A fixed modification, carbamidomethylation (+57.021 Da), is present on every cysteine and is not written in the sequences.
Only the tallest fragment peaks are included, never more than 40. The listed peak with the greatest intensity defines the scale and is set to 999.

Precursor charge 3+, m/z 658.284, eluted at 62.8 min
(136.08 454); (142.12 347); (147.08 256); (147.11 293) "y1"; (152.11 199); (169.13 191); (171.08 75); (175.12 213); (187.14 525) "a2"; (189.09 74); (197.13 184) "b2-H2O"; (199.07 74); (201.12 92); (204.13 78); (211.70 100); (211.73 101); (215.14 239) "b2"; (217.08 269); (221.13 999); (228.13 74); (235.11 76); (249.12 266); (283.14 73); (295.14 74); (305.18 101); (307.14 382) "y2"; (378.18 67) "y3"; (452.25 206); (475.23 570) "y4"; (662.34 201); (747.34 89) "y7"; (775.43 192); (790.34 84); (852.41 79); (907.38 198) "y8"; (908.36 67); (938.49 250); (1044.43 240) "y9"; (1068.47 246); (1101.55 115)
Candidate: LTDTFM(+15.99)GFHCGNTPACK - almost certain, 99%
Mods: oxidation on M6
Elemental formula: C83H125N23O27S3
Theoretical neutral mass: 1971.8277 Da
Backbone bonds with an ion: 8 of 16
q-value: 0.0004

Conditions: The sample: organism: human gut metagenome; material: feces. Protease for the digest: trypsin. MS used: Q Exactive HF.